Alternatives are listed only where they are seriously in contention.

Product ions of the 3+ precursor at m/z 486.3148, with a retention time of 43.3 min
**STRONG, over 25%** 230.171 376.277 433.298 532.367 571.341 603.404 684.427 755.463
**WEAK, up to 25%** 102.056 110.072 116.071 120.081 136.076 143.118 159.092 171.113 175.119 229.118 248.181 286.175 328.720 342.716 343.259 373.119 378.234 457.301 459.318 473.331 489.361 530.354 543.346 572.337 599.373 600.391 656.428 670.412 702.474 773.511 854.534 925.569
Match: (tmt)-INNIAVAVGK(tmt)
Posterior probability: 99%
Next best: none in contention
Formula: C60[13C]8H119N15[15N]2O17 | Matched intensity: 73% | Backbone bonds with an ion: 9 of 9
Peaks accounted for: 143.118 AV-28 internal, 171.113 AV internal, 230.171 intact tag, 343.259 b1, 376.277 y1, 433.298 y2, 457.301 b2, 532.367 y3, 543.346 a3, 571.341 b3, 603.404 y4, 656.428 a4, 684.427 b4, 702.474 y5, 755.463 b5, 773.511 y6, 854.534 b6, 925.569 b7

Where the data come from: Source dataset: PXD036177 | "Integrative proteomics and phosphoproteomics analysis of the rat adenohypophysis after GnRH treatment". The sample is from Rattus norvegicus. Experimental condition: material: adenohypophysis; multiplexed conditions: negative control and GnRH (gonadorelin) treated. Proteolysis was carried out with trypsin. Spectra from Q Exactive HF, fragmentation method HCD.